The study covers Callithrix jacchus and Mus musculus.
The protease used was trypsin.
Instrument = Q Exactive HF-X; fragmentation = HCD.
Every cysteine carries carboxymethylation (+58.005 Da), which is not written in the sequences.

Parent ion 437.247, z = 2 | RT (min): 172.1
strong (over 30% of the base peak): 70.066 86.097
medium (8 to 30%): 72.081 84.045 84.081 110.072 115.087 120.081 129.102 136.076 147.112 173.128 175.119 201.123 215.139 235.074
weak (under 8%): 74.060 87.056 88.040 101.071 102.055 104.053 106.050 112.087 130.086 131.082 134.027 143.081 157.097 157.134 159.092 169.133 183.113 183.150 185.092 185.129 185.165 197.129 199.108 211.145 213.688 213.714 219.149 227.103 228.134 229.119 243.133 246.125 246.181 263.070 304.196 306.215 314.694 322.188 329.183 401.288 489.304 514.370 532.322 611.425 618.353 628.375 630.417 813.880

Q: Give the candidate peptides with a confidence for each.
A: TCPLLLR 0.90

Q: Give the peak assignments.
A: 70.066 P immonium, 74.060 a1, 86.097 L/I immonium, 112.087 R-17 immonium, 175.119 y1, 235.074 a2, 263.070 b2, 306.215 y5(2+), 401.288 y3, 514.370 y4, 611.425 y5